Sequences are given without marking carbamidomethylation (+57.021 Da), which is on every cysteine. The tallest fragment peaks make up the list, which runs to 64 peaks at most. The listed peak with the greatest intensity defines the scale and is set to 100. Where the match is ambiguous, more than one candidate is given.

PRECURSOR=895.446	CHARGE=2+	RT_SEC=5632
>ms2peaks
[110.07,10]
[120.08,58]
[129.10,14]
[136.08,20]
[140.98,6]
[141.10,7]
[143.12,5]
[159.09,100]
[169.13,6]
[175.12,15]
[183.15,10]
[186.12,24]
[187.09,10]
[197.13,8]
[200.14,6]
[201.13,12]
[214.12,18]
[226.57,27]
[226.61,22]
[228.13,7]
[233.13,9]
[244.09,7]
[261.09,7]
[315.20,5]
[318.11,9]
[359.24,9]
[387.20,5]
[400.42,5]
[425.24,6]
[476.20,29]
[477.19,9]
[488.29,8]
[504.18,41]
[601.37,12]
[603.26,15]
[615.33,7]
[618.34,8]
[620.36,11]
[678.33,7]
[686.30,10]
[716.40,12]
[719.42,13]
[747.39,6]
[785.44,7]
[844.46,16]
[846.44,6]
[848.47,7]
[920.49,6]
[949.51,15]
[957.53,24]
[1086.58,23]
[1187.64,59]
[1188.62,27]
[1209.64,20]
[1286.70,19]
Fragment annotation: 175.12: y1 +R | 359.24: y3 +LA | 488.29: y4 +E | 601.37: y5 +I | 716.40: y6 +D | 844.46: y7 +Q | 957.53: y8 +L | 1086.58: y9 +E | 1187.64: y10 +T | 1286.70: y11 +V | 261.09: b2 +YN[-17.0265] | 318.11: b3 +G | 504.18: b4 +W | 603.26: b5 +V | 686.30: b6-H2O | 476.20: a4 | 201.13: internal VT | 244.09: internal QD | 136.08: immonium Y | 159.09: immonium W
Likeliest peptide: YN[-17.0265]GWVTELQDIELAR
P(correct): 70%

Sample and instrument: Source species: Arabidopsis thaliana. Digestion protease: trypsin. Fragmentation by HCD; spectra measured on Orbitrap Exploris 240.